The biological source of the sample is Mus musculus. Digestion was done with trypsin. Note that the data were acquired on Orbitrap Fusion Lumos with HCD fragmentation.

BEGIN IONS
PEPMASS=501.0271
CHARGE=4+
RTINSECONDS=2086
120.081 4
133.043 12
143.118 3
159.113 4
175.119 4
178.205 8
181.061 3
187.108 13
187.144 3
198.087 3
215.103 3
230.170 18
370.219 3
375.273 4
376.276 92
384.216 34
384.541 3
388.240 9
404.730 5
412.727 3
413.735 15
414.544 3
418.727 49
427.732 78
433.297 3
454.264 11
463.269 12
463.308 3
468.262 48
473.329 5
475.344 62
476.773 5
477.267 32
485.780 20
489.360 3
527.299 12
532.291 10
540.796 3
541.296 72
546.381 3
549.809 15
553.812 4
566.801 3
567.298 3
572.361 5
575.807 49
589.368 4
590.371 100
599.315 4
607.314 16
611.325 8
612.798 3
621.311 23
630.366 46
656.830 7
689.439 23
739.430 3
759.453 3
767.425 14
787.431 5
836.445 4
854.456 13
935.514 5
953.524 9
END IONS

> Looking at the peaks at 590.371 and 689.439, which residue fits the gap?
They sit 99.068 apart, and that matches valine (V) (residue mass 99.068).

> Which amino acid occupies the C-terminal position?
K, lysine.

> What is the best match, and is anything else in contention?
1. [+229.1629]-SALEHSVQC[+57.0215]AVDVK[+229.1629] - very high

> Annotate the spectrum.
590.371	y3
376.276	y1
427.732	b6++
541.296	b8++
475.344	y2
418.727	b6-H2O++
468.262	b7-H2O++
630.366	b4
384.216	b5++
477.267	b7++
621.311	b9++
689.439	y4
230.170	cleaved tag
767.425	b5
854.456	b6
187.108	SV internal
133.043	immonium C(cam)
532.291	b8-H2O++
388.240	b2
953.524	b7
656.830	b10++
572.361	y3-H2O
473.329	a3
935.514	b7-H2O
159.113	SV-CO internal
836.445	b6-H2O
612.798	b9-NH3++
215.103	VD internal
739.430	a5

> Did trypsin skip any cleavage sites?
Zero.

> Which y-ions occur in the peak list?
y1, y2, y3 and y4.